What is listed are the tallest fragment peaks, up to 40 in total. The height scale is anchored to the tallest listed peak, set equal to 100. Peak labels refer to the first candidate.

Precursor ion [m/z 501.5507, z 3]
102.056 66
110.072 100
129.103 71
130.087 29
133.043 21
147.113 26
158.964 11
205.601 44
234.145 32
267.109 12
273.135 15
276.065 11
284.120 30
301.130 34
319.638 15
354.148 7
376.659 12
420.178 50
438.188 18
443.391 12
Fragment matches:
  147.11 y1 +K
  234.15 y2 +S
  301.13 b2 +HY
  438.19 b3 +H
  284.12 b4²⁺ +E
  319.64 b5²⁺ +A
  376.66 b6²⁺ +N
  129.10 y1-H2O
  130.09 y1-NH3
  420.18 b3-H2O
  273.14 a2
  267.11 internal-HE
  276.07 internal-DC[+57.0215]
  102.06 immonium E
  110.07 immonium H
  133.04 immonium C(cam)
Potential peptides:
1. HYHEANEDC[+57.0215]ISK (confident)
Mods: carbamidomethylation on C9; Formula: C62H91N19O23S; Calculated monoisotopic mass: 1501.6256 Da; Mass error: +3.1 ppm; Share of listed intensity explained: 88%; Bond coverage: 7 of 11; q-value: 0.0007; Taxon: Mus musculus; Precursor neutral mass: 1501.630 Da

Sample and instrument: The sample material stems from Mus musculus. Conditions of this sample: material: plantaris tendon; genotype: scleraxis mutant; treatment: mechanical overload; time: 14 days overload; extract: 4 M guanidine-HCl soluble fraction. The proteins had been digested by trypsin. The instrument used was Q Exactive.